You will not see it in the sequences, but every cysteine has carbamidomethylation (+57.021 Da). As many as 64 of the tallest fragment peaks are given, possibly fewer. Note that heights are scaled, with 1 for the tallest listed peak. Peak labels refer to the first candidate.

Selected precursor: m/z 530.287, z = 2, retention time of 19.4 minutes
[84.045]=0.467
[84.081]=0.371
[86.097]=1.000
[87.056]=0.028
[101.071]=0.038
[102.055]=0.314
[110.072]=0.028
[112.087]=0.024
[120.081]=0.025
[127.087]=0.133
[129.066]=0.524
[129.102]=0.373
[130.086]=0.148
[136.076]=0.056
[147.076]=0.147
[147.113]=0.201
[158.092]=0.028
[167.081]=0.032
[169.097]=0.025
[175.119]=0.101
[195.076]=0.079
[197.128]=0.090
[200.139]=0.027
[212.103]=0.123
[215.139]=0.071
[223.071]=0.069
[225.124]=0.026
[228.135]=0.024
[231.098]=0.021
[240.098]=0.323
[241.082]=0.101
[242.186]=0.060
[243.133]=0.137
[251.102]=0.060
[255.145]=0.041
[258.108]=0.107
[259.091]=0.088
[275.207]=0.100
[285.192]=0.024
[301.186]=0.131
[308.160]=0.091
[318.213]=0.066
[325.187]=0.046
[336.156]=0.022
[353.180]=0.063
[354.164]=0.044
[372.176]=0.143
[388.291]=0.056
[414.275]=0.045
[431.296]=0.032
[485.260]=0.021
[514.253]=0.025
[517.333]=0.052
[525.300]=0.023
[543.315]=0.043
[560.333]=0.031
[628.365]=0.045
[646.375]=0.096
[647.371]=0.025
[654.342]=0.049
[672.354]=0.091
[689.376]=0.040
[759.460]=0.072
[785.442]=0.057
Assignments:
y1+ +K 147.113
y2+ +K(+43.01) 318.213
y3+ +L 431.296
y4+ +E 560.333
y5+ +E 689.376
b2+ +EQ 258.108
y1-H2O+ 129.102
y1-NH3+ 130.086
y2-NH3+ 301.186
y3-NH3+ 414.275
y4-NH3+ 543.315
y5-NH3+ 672.354
y6-NH3+ 785.442
b2-H2O+ 240.098
b2-NH3+ 241.082
b3-H2O+ 353.180
b3-NH3+ 354.164
a1+ 102.055
internal-IE-CO 215.139
internal-IE-H2O 225.124
internal-EE-CO 231.098
internal-IE 243.133
internal-EE 259.091
internal-LK(+43.01) 285.192
internal-IEE 372.176
internal-IEEL 485.260
immonium E-H2O 84.045
immonium K-NH3 84.081
immonium L/I 86.097
immonium Q 101.071
Suggested sequence: EQIEELK(+43.01)K
Est. probability: 80%
Neutral mass: 1058.559 Da

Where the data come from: Protease: trypsin. Fragmentation mode: HCD.